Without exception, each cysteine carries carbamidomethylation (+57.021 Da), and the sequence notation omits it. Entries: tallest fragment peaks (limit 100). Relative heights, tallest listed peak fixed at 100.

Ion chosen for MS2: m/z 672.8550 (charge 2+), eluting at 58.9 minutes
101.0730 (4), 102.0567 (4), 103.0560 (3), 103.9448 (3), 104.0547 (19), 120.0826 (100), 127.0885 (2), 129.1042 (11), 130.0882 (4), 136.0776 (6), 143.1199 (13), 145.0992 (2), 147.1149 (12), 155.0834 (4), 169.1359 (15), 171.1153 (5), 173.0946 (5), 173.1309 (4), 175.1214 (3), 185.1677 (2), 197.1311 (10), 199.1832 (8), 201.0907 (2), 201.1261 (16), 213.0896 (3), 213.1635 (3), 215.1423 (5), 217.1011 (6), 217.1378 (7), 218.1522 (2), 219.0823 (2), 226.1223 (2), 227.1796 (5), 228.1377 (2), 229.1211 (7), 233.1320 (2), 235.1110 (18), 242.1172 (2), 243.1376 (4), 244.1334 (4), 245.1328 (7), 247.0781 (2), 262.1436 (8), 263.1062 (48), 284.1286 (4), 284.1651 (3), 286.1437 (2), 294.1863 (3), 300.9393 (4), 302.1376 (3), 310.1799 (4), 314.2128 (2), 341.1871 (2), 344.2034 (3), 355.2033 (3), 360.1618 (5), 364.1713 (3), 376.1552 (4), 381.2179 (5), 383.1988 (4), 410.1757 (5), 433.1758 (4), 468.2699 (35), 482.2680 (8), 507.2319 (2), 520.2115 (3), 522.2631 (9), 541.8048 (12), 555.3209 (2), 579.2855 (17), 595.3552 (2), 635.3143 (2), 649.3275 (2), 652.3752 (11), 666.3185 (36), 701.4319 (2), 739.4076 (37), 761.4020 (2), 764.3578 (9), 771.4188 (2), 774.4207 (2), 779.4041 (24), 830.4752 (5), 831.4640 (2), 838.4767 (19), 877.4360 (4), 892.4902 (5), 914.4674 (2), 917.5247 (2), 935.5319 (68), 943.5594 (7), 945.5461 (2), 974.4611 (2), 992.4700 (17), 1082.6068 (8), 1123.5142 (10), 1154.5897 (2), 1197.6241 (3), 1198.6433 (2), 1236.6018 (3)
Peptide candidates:
- FDFPVSGLTSFK, 99%
Modified residues: none | Monoisotopic mass: 1343.6762 Da | Bond coverage: 11 of 11 | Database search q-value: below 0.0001 | Residues whose order the peaks leave open: none
Identified fragments: 147.11 y1; 294.19 y2; 381.22 y3; 482.27 y4; 595.36 y5; 652.38 y6; 739.41 y7; 838.48 y8; 935.53 y9; 468.27 y9++; 1082.61 y10; 541.80 y10++; 1197.62 y11; 263.11 b2; 410.18 b3; 507.23 b4; 129.10 y1-H2O; 130.09 y1-NH3; 917.52 y9-H2O; 235.11 a2; 143.12 int(GL-CO); 169.14 int(PV-CO); 171.12 int(GL); 197.13 int(PV); 215.14 int(LT); 217.14 int(FP-CO); 226.12 int(VSG-H2O); 244.13 int(VSG); 245.13 int(FP); 284.17 int(PVS); 341.19 int(PVSG); 344.20 int(FPV); 360.16 int(DFP); 555.32 int(PVSGLT); 120.08 Imm-F
Likely co-fragmented peptide: DLDKYELDMLLSGPYDK [z=3] - 229.12 b2; 262.14 y2; 522.26 y4; 579.29 y5; 635.31 b5; 666.32 y6; 764.36 b6; 779.40 y7; 877.44 b7; 892.49 y8; 992.47 b8; 1123.51 b9; 1236.60 b10

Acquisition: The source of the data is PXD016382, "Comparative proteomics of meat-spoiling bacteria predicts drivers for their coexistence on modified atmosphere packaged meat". Sample conditions: material: bacterial cells; medium: meat simulation medium; time: exponential growth phase. The peptides result from digestion with trypsin. Precursors were fragmented using HCD; instrument: Q Exactive HF-X.